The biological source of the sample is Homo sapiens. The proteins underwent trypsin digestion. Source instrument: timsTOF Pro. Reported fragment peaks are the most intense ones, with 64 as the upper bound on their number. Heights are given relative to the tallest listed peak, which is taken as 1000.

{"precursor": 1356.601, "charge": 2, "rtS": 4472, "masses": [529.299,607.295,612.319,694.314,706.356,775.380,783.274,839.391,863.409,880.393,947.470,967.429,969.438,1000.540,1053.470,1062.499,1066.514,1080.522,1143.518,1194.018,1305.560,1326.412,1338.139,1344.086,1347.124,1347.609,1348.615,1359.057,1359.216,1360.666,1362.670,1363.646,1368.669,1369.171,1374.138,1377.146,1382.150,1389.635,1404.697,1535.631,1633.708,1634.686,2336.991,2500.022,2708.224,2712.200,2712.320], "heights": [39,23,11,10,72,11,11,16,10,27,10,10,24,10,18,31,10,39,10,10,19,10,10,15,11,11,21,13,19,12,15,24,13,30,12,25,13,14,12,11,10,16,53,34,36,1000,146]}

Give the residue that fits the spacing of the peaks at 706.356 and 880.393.
Spacing 174.037 -> cysteine (C) with propionamide, residue mass 174.046.

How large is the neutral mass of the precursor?
M = (m/z − 1.00728) × 2 = 2711.187 Da.

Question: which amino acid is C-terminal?
K (lysine).

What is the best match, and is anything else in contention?
VLYC[Propionamide]GVC[Propionamide]SLPTEYC[Propionamide]EYM[Oxidation]PDVAK [99%]

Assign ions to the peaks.
529.299,y5
607.295,b5
706.356,b6
839.391,y7
880.393,b7
967.429,b8
1053.470,y17^2
1062.499,b9-18
1080.522,b9
1305.560,y10
1347.609,precursor-18^2
1389.635,b12-18
1535.631,y12
2336.991,y19
2500.022,y20
2712.200,precursor

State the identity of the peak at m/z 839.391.
m/z 839.391 is labelled y7, which refers to the last 7 residues (YMPDVAK), charge 1+.